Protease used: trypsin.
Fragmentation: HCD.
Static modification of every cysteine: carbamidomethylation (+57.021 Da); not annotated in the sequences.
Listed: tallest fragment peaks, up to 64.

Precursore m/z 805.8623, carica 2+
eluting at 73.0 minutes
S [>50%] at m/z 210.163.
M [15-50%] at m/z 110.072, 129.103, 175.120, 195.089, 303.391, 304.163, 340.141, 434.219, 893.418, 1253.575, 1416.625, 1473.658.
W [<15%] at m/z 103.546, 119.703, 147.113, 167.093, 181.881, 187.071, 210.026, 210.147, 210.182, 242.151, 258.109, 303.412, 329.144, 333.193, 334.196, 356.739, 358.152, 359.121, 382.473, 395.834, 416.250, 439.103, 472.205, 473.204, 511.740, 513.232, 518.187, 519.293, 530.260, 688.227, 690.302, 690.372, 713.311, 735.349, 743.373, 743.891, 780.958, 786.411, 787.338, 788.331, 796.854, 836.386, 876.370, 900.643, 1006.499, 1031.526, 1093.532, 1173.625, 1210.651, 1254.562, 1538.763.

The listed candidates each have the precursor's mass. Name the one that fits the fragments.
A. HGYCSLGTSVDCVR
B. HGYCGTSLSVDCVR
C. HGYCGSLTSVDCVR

Choice A (HGYCSLGTSVDCVR).

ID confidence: 99%
Annotated peaks:
| m/z | ion |
|---|---|
| 175.120 | y1 |
| 434.219 | y3 |
| 735.349 | y6 |
| 836.386 | y7 |
| 893.418 | y8 |
| 1006.499 | y9 |
| 1093.532 | y10 |
| 1253.575 | y11 |
| 1416.625 | y12 |
| 1473.658 | y13 |
| 195.089 | b2 |
| 358.152 | b3 |
| 518.187 | b4 |
| 876.370 | b8 |
| 340.141 | b3-H2O |
| 473.204 | b9-H2O++ |
| 167.093 | a2 |
| 796.854 | precursor-H2O++ |
| 110.072 | imm H |